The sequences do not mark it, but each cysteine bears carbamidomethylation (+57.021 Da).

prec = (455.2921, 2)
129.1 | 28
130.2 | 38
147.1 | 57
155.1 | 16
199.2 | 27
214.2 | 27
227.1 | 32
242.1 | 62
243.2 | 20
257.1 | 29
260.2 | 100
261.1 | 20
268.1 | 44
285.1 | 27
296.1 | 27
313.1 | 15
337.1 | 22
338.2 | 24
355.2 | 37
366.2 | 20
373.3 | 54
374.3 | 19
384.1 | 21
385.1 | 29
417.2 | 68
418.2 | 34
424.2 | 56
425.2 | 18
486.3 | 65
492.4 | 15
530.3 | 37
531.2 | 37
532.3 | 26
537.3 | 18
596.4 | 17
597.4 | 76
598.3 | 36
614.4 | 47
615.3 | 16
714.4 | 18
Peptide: [Gln->pyro-Glu]-QAIQIILK
Match probability: 0.99
Modified residues: cyclisation to pyroglutamate on the N-terminus | Chemical formula: C43H76N10O11 | Calculated mass: 908.5695 Da | Error: +0.2 ppm | Cleavages seen: 5 of 7 | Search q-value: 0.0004 | From protein: phosphoglucomutase (alpha-D-glucose-1,6-bisphosphate-dependent) (Tery_1084, Q116X2) | Taxon: Trichodesmium erythraeum | Order not fixed by the main ion series: Q1-I3
What each peak is: 129.1: y1-H2O, 147.1: y1, 155.1: a2, 242.1: y2-H2O, 260.2: y2, 268.1: a3, 296.1: b3, 355.2: y3-H2O, 373.3: y3, 374.3: y3+i, 424.2: b4, 425.2: b4+i, 486.3: y4, 537.3: b5, 596.4: y5-H2O, 614.4: y5, 615.3: y5+i

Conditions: This one is from Trichodesmium erythraeum IMS101. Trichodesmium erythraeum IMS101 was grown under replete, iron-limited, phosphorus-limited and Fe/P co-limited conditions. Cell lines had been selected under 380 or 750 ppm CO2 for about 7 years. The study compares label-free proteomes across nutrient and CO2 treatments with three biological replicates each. Sample conditions: strain: IMS101. The proteins underwent trypsin digestion. Acquisition was done on Orbitrap Fusion. MS2 resolution: low (0.5 m/z tolerance).